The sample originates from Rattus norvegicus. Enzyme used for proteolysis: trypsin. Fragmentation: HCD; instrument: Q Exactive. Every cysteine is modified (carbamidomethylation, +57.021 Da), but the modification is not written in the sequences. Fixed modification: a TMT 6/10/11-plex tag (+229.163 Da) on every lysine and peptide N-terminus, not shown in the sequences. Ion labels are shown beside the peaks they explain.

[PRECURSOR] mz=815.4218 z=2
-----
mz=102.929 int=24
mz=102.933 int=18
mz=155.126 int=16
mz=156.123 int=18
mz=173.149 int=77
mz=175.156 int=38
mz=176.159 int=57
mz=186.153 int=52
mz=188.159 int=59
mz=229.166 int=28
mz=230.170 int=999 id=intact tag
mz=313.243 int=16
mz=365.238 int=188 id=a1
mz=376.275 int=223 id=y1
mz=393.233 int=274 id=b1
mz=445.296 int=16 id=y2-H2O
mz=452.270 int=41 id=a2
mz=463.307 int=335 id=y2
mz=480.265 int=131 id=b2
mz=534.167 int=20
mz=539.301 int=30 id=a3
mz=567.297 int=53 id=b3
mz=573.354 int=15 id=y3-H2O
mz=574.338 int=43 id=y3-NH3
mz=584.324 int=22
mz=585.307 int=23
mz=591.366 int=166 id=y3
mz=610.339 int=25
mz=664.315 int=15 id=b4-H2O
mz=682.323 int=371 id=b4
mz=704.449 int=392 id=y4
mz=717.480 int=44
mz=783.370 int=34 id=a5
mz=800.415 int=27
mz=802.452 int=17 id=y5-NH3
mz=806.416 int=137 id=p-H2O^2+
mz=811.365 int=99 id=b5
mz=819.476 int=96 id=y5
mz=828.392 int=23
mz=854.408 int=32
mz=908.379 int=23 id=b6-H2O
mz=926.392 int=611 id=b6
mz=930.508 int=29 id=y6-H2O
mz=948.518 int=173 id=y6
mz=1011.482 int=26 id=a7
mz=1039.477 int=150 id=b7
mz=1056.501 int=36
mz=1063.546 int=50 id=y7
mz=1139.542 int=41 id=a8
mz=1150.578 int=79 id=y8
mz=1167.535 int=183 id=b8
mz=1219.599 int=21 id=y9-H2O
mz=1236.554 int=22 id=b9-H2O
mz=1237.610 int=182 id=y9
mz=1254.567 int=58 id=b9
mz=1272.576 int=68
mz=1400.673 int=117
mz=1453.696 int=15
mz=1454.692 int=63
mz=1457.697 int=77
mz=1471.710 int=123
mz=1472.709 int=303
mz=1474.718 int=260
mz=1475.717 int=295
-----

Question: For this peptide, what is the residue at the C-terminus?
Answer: K, that is, lysine.

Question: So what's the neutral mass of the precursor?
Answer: Using (m/z − 1.00728) × 2, the mass is 1628.829 Da.

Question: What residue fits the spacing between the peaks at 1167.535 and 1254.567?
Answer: Difference 87.032, in line with serine (S) (residue mass 87.032).

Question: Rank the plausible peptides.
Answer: YSSDEDLQSK
Assignment confidence: 99%

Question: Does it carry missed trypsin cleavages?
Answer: None were missed.

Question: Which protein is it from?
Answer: Allograft inflammatory factor 1 (Aif1, P55009), residues 37 to 46.